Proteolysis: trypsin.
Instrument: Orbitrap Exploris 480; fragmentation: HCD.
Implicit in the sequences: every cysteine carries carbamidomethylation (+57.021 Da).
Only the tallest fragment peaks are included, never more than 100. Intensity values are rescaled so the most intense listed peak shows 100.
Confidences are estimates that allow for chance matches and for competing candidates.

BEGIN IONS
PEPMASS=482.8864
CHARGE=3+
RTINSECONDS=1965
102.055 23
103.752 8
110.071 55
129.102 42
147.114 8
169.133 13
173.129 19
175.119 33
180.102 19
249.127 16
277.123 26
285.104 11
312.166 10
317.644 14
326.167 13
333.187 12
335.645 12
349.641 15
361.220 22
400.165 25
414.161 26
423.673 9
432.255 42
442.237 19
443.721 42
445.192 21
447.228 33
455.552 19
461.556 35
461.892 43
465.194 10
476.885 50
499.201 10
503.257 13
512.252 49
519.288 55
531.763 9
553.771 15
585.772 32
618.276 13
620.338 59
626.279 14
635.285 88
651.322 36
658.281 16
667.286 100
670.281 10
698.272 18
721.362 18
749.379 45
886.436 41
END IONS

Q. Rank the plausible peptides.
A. LM[+31.9898]M[+15.9949]HHETSASVR [90%]

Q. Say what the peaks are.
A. immonium E = 102.055, immonium H = 110.071, y1 = 175.119, a2 = 249.127, b2 = 277.123, int. M[+15.9949]H = 285.104, b5^2+ = 349.641, y3 = 361.220, b6^2+ = 414.161, y4 = 432.255, y8^2+ = 443.721, y11^3+ = 445.192, prec-CH4SO^3+ = 461.556, prec-CH4SO^3+ 13C = 461.892, prec-H2O^3+ = 476.885, b8-H2O^2+ = 499.201, y9^2+ = 512.252, y5 = 519.288, y10-CH4SO^2+ = 553.771, y10^2+ = 585.772, y6 = 620.338, y11-CH4SO^2+ = 635.285, y11-H2O^2+ = 658.281, y11^2+ = 667.286, a5 = 670.281, b5 = 698.272, y7 = 749.379, y8 = 886.436